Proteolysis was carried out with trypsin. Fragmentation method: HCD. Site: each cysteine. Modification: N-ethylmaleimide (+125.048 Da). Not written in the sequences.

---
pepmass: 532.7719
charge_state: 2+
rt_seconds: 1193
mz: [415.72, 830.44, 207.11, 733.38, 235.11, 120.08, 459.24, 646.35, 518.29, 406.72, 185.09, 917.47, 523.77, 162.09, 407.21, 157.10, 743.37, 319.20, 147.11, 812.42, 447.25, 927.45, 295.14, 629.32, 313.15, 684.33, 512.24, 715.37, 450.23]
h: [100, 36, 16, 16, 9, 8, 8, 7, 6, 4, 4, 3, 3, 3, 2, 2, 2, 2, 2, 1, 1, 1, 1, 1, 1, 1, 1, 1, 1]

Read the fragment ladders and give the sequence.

Precursor neutral mass is 1063.529 Da (m/z 532.7719, charge state 2+).

y series, reading in from the C-terminus, initial value water plus a proton (19.018):
y1 147.11: +128.09 = K
y3 319.20: +172.09 = possibly A + T (order not shown)
y4 447.25: +128.05 = Q
y5 518.29: +71.04 = A
y6 646.35: +128.06 = Q
y7 733.38: +87.03 = S
y8 830.44: +97.06 = P
y9 917.47: +87.03 = S
Taking the last y ion from MH+ leaves 147.07 = F

Reading, N- to C-terminus: FSPSQAQ<gap 172.09>K (unresolved stretches are given as masses).

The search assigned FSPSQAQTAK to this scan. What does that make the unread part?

TA accounts for the 172.09 gap (calc. 172.085).
Its calculated mass is 1063.530 Da, and the precursor gives 1063.529.

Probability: 99%
Ion assignments:
120.08  immonium F
147.11  y1
157.10  int SP-CO
185.09  int SP
207.11  a2
235.11  b2
295.14  int PSQ-H2O
313.15  int PSQ
319.20  y3
406.72  y8-H2O++
407.21  y8-NH3++
415.72  y8++
447.25  y4
450.23  y9-H2O++
459.24  y9++
512.24  int PSQAQ
518.29  y5
523.77  p-H2O++
629.32  y6-NH3
646.35  y6
715.37  y7-H2O
733.38  y7
812.42  y8-H2O
830.44  y8
917.47  y9